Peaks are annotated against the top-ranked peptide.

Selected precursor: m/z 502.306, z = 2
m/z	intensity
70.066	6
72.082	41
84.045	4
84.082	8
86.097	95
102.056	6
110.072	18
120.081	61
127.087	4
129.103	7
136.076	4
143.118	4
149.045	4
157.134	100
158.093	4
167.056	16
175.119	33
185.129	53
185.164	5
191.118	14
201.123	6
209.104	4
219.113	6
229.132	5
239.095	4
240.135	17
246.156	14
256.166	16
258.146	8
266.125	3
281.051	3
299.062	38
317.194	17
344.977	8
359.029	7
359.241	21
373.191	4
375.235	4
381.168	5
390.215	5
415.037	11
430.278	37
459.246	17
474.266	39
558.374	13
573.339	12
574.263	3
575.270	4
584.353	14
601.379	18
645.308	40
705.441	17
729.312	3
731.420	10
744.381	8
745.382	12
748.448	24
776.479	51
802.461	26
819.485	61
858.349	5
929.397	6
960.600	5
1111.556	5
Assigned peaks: 175.12 -> y1; 246.16 -> y2; 317.19 -> y3; 430.28 -> y4; 601.38 -> y5; 748.45 -> y6; 819.49 -> y7; 185.13 -> b2; 256.17 -> b3; 158.09 -> y1-NH3; 229.13 -> y2-NH3; 584.35 -> y5-NH3; 731.42 -> y6-NH3; 802.46 -> y7-NH3; 157.13 -> a2; 191.12 -> int AF-CO; 219.11 -> int AF; 390.22 -> int AFK[+43.0058]; 86.10 -> immonium L/I; 120.08 -> immonium F
Candidate peptides:
1. AIAFK[+43.0058]LAAR [0.90]
Explained intensity: 54%
Neutral mass: 1002.597 Da

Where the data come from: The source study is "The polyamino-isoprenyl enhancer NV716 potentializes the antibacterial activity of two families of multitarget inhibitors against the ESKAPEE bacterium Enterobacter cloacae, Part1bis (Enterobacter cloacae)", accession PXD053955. Origin (species): Enterobacter cloacae. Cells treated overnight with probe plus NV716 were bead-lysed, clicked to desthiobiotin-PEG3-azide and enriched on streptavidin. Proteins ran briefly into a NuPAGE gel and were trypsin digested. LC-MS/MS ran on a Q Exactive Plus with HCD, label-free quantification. enzyme=trypsin. The data come from Q Exactive Plus. Where isotope peaks gave a fragment's charge, it was converted to its singly charged m/z.